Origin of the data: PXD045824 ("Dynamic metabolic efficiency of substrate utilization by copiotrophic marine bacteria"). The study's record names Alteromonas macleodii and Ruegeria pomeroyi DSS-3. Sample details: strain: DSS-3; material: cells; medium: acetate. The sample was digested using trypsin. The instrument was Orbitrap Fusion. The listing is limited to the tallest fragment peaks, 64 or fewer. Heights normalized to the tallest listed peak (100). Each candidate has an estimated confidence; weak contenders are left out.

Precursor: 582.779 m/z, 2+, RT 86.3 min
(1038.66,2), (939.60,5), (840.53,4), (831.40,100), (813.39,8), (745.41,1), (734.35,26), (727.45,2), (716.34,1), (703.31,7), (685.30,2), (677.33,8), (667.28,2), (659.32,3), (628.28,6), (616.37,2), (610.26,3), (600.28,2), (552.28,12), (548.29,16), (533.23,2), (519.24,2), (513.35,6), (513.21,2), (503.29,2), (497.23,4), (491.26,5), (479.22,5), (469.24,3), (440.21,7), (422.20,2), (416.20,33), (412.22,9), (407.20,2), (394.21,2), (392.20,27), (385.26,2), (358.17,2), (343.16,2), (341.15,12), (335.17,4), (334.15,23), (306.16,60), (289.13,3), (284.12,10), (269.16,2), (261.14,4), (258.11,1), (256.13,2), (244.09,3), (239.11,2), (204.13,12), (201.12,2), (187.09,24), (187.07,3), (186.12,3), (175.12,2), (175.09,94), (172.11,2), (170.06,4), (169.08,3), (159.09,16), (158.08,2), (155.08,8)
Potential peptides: {"FWPGEGVGMGK": "99%"}
Molecular formula: C54H77N13O14S; Theoretical neutral mass: 1163.5434 Da; From protein: Large ribosomal subunit protein bL27 (rpmA, Q5LRY1); Residues: 45-55; Neutral mass: 1163.543 Da; Order taken from the database: F1-W2, G8-M9, G10-K11
Labelled peaks: 155.08 internal-PG, 159.09 immonium W, 186.12 y2-18, 187.07 internal-GE, 204.13 y2, 244.09 internal-GEG, 284.12 internal-PGE, 306.16 a2, 334.15 b2, 341.15 internal-PGEG, 392.20 y4, 407.20 y9-18^2, 416.20 y9^2, 440.21 internal-PGEGV, 491.26 y5, 497.23 internal-PGEGVG, 548.29 y6, 659.32 y7-18, 677.33 y7, 716.34 y8-18, 734.35 y8, 813.39 y9-18, 831.40 y9
Likely co-fragmented peptide: GGLDTVTHGTDTHVVLVDLRPK, charge 4, m/z 583.32; its peaks: 343.16 b4, 513.35 y4, 727.45 y6, 840.53 y7, 939.60 y8, 1038.66 y9